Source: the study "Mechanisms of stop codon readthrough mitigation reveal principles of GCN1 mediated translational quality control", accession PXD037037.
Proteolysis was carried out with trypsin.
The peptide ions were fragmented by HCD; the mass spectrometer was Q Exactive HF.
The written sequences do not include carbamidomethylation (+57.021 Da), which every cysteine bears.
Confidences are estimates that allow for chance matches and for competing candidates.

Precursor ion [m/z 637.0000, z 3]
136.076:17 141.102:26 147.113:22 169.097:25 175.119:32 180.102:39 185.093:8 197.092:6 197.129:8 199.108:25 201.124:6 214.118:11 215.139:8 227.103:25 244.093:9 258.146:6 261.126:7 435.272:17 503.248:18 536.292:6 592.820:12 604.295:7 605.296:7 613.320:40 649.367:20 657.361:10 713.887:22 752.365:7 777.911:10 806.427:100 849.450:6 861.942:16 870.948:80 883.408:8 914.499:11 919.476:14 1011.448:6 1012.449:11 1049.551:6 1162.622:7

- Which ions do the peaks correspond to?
  y1 +R (175.119), y8 (914.499), y10²⁺ +NR (592.820), y11²⁺ +L (649.367), y12²⁺ +E (713.887), y13²⁺ +Q (777.911), y14²⁺ +G (806.427), y15²⁺ +E (870.948), y16²⁺ +P (919.476), y16³⁺ (613.320), b2 +AP (169.097), y15-H2O²⁺ (861.942), a2 (141.102), internal TL-H2O (197.129), internal PE-CO (199.108), internal VT (201.124), internal TL (215.139), internal PE (227.103)

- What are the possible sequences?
  APEGQELNRPAEVTLER
How sure: confident